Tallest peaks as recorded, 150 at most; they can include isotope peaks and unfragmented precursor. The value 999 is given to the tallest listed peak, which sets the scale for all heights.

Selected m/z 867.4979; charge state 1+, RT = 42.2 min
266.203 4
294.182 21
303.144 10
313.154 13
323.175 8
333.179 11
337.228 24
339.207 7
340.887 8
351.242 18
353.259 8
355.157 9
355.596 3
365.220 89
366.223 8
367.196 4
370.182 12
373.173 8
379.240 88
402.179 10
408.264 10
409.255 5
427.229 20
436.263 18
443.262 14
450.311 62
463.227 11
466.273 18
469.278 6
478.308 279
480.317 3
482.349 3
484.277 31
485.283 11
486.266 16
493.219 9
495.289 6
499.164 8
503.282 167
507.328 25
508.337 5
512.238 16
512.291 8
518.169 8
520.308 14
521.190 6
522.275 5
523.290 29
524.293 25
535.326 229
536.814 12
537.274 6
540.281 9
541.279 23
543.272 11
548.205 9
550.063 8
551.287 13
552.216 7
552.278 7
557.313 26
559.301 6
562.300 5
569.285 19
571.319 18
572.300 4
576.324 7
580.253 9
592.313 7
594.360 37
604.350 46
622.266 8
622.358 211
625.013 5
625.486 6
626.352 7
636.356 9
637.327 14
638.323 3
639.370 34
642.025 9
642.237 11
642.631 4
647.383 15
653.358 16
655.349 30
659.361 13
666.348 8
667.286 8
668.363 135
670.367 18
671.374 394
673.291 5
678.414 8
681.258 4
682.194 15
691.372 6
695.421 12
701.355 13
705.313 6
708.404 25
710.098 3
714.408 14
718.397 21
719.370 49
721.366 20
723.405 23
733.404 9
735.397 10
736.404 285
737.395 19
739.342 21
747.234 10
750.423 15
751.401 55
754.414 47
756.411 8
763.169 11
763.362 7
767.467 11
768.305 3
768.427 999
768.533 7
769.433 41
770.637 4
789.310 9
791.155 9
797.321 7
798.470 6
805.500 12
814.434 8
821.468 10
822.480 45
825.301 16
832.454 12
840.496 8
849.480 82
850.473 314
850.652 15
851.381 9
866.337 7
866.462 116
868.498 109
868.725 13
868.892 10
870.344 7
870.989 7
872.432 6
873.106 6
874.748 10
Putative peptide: VPPALGSNL
Confidence: 99%
PTMs: none; Theoretical neutral mass: 866.4862 Da; Precursor mass error: +5.1 ppm; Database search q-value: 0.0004; Protein: E3 ubiquitin-protein ligase MARCHF7 (MARCHF7, Q9H992); Species: Homo sapiens; Order not fixed by the main ion series: none
Fragment ions: 333.179: y3, 503.282: y5, 671.374: y7, 768.427: y8, 294.182: b3, 365.220: b4, 478.308: b5, 535.326: b6, 622.358: b7, 736.404: b8, 373.173: y4-NH3, 653.358: y7-H2O, 750.423: y8-H2O, 751.401: y8-NH3, 604.350: b7-H2O, 718.397: b8-H2O, 719.370: b8-NH3, 337.228: a4, 450.311: a5, 507.328: a6, 594.360: a7, 708.404: a8, 849.480: p-H2O, 850.473: p-NH3, 339.207: int(PALG), 379.240: int(PPAL), 436.263: int(PPALG), 523.290: int(PPALGS), 540.281: int(PALGSN), 366.223: b4 M+1, 508.337: a6 M+1, 737.395: b8 M+1, 769.433: y8 M+1

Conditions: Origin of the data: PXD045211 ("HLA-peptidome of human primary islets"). Organism of origin: Homo sapiens. The sample: material: pancreatic islets; clinical group: non-diabetic donor; treatment: none (untreated); extract: HLA class I-bound peptides (W6/32 immunoprecipitation). Sample preparation did not include digestion with a protease. For these measurements the instrument was timsTOF SCP.